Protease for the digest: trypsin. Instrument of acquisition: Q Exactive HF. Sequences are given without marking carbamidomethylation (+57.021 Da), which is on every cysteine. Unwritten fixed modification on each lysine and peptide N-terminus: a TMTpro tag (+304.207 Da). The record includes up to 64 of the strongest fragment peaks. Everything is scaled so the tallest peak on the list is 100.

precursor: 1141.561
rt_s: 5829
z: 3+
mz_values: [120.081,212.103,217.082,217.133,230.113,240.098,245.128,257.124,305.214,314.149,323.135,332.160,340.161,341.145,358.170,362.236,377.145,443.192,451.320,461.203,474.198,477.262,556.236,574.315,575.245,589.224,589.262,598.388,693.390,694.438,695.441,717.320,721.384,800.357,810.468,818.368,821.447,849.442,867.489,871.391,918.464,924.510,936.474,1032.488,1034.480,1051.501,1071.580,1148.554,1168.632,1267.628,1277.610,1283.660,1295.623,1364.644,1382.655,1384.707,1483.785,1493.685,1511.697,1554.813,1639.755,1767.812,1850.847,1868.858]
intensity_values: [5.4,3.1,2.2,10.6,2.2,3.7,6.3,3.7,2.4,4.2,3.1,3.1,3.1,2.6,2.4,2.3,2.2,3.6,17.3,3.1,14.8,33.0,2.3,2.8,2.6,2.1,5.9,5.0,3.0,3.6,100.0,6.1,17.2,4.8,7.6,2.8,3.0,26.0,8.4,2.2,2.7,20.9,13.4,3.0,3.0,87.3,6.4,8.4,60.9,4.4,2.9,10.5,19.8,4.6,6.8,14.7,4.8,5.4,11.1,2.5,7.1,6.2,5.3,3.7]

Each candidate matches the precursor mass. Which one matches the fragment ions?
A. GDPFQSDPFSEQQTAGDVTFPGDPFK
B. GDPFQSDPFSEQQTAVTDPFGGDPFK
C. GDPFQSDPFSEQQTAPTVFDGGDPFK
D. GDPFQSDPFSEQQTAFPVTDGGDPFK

Chosen: B (GDPFQSDPFSEQQTAVTDPFGGDPFK).

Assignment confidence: 0.99
Labelled peaks: 695.441: y3 | 1051.501: b7 | 1168.632: y8 | 477.262: b2 | 849.442: b5 | 924.510: y6 | 1295.623: b9 | 451.320: y1 | 721.384: b4 | 474.198: int(PFGGD) | 1384.707: y10 | 936.474: b6 | 1511.697: b11 | 217.133: int(PF-CO) | 1283.660: y9 | 1148.554: b8 | 867.489: y5 | 810.468: y4 | 1639.755: b12 | 1382.655: b10 | 1071.580: y7 | 245.128: int(PF) | 1767.812: b13 | 717.320: int(PFSEQQ) | 589.262: int(PFSEQ) | 120.081: immonium F | 1493.685: b11-H2O | 1850.847: b14-H2O | 598.388: y2 | 1483.785: y11 | 1364.644: b10-H2O | 1267.628: a9 | 314.149: int(PFS-H2O) | 257.124: int(QQ) | 1868.858: b14 | 332.160: int(PFS) | 340.161: int(QQT-H2O) | 461.203: int(PFSE) | 212.103: int(QT-H2O) | 821.447: a5 | 693.390: a4 | 1034.480: b7-NH3 | 1277.610: b9-H2O | 574.315: b3 | 918.464: b6-H2O | 575.245: int(PFQSD) | 1554.813: y12 | 305.214: intact tag | 358.170: int(QQT) | 362.236: b1 | 230.113: int(QT) | 217.082: int(SE) | 377.145: int(FGGD)